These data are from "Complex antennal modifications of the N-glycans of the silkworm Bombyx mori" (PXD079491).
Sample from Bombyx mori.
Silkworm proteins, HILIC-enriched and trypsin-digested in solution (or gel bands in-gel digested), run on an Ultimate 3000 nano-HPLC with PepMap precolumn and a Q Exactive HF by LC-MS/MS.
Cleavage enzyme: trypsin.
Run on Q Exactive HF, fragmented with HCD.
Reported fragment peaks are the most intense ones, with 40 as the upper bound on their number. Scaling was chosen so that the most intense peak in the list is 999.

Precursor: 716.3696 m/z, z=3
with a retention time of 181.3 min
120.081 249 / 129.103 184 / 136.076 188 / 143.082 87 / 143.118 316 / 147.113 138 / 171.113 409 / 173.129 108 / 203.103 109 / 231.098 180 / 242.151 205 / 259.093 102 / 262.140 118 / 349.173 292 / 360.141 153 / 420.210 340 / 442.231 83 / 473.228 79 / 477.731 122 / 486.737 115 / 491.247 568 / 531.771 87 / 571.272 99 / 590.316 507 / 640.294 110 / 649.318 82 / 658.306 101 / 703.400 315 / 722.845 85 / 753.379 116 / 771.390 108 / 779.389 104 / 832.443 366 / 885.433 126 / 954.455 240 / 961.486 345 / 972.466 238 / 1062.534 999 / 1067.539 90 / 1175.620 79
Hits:
1. VAAAEESINSITEELVAASDK, confident
Molecular formula: C90H151N23O37
Calculated monoisotopic mass: 2146.0641 Da
Share of listed intensity explained: 87%
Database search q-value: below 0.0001
Protein's organism: Bombyx mori
Ions assigned:
| m/z | ion |
|---|---|
| 1062.534 | y10 |
| 491.247 | y5 |
| 590.316 | y6 |
| 171.113 | b2 |
| 832.443 | y8 |
| 961.486 | y9 |
| 420.210 | y4 |
| 143.118 | a2 |
| 703.400 | y7 |
| 349.173 | y3 |
| 954.455 | b10-H2O |
| 972.466 | b10 |
| 242.151 | b3 |
| 129.103 | y1-H2O |
| 231.098 | internal-TE |
| 360.141 | internal-TEE |
| 147.113 | y1 |
| 885.433 | b9 |
| 262.140 | y2 |
| 753.379 | b8-H2O |
| 640.294 | b7-H2O |
| 203.103 | internal-TE-CO |
| 771.390 | b8 |
| 259.093 | internal-EE |
| 658.306 | b7 |
| 571.272 | b6 |
| 1067.539 | b11-H2O |
| 531.771 | y10++ |
| 143.082 | internal-AA |
| 442.231 | b5 |
| 1175.620 | y11 |
| 473.228 | internal-ITEE |